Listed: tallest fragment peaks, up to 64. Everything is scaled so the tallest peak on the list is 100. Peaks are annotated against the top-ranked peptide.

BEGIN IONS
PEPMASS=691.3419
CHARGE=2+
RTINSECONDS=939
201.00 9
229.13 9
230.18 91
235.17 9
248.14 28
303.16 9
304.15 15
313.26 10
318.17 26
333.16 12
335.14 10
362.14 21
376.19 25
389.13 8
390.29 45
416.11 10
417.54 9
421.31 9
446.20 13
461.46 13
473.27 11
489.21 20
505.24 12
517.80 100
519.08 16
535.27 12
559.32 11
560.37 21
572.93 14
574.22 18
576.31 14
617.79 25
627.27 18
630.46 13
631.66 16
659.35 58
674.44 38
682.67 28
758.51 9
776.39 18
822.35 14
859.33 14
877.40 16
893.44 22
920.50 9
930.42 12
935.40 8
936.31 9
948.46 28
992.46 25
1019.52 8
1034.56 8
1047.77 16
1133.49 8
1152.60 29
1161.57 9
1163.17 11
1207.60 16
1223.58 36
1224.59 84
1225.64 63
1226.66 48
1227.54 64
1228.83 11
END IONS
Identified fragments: b(1) (390.29) | b(7) (948.46) | y(2)-NH3 (318.17) | y(9) (992.46) | y(8) (893.44) | a(1) (362.14) | b(3) (560.37) | b(2) (489.21) | b(5) (776.39) | b(9) (1207.60) | b(6) (877.40) | b(6)-H2O (859.33) | y(7) (822.35) | b(7)-H2O (930.42) | y(4) (505.24) | y(2) (335.14) | a(7) (920.50) | a(8) (1019.52)
Proposed sequence: [+229.1629]-C[+57.0215]VAESTAVC[+57.0215]R
Match probability: 99%
Formula: C52[13C]4H97N16[15N]O19S2 | Calculated monoisotopic mass: 1380.6693 Da | Mass error: -0.0 ppm | Cleavages seen: 8 of 9 | Protein match: Mucin-2 (Fcgbp, E9Q9C6) | Neutral mass: 1380.669 Da

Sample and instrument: Source organism: Mus musculus. Mice were treated with chemotherapy (doxorubicin, cyclophosphamide and paclitaxel) to relate intestinal inflammation, gut microbiome changes and cognitive changes. Proteins were quantified in one TMT multiplex combining treated and control samples, split into basic-pH super-fractions. Proteins were digested with trypsin. The mass spectrometer used for acquisition was Orbitrap Eclipse. Expect fragment mass errors of up to 0.5 m/z.